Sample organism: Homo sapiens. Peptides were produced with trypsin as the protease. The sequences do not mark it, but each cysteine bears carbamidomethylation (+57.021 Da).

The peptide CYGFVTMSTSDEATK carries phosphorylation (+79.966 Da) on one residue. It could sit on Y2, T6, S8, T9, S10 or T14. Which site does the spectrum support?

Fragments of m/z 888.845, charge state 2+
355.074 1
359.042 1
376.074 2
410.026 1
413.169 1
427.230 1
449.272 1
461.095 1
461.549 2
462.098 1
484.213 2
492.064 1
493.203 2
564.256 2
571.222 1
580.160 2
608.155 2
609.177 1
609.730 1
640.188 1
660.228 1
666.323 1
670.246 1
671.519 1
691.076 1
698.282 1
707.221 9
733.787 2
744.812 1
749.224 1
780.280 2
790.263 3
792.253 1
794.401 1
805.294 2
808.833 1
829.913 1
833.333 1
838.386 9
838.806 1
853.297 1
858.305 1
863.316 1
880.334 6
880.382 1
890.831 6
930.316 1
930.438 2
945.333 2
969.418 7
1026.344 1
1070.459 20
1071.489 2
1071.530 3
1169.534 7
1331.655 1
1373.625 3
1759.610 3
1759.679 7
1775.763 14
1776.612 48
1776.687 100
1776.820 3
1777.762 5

Y2 carries the modification: CY(+79.97)GFVTMSTSDEATK. b5 at 707.221, y10 at 1070.459 and y11 at 1169.534 will fit Y2 but will not fit T6. Localization to Y2 is in line with b5 at 707.221, y8 at 838.386 and y10 at 1070.459; localization to S8 is not. Localization to Y2 is in line with b5 at 707.221, y8 at 838.386 and y10 at 1070.459; localization to T9 is not.

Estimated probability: 0.99
Labelled peaks:
| m/z | ion |
|---|---|
| 838.386 | y8 |
| 969.418 | y9 |
| 1070.459 | y10 |
| 1169.534 | y11 |
| 1373.625 | y13 |
| 808.833 | y14²⁺ |
| 461.095 | b3 |
| 608.155 | b4 |
| 707.221 | b5 |
| 1026.344 | b8 |
| 790.263 | b6-H2O |
| 376.074 | a2 |
| 580.160 | a4 |
| 880.334 | prec-NH3²⁺ |
| 1776.687 | prec |